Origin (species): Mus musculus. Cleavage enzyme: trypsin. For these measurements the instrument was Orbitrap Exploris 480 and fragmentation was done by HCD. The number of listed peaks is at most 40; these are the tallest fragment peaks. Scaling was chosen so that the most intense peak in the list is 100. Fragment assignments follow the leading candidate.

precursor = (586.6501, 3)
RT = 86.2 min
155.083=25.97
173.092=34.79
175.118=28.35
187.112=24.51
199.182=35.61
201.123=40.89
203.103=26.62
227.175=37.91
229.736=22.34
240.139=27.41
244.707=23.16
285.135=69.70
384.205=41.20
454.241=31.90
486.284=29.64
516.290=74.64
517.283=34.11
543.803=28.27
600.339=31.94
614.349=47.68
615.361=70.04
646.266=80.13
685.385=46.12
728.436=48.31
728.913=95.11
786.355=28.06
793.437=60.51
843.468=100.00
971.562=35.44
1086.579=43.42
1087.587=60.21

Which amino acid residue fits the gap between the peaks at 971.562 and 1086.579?
Gap of 115.017 observed, consistent with residue mass 115.027 for aspartate (D).

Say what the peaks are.
155.08  b(2)-H2O
173.09  b(2)
175.12  y(1)
199.18  internal IL-CO
227.18  internal IL
486.28  y(8)^2
516.29  y(4)
543.80  y(9)^2
600.34  y(10)^2
615.36  y(5)
685.39  y(12)^2
728.44  y(6)
728.91  y(13)^2
793.44  y(14)^2
843.47  y(7)
971.56  y(8)
1086.58  y(9)

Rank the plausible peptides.
ATESGILDKDLVNNLR
Assignment confidence: 99%

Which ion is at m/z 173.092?
m/z: 173.092 | Ion: b(2) | Description: the first 2 residues (AT), charge 1+

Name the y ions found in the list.
y1, y4, y5, y6, y7, y8, y9, y10, y12, y13 and y14.

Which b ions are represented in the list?
b2.

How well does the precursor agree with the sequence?
The error is -2.0 ppm, given a calculated m/z of 586.6513.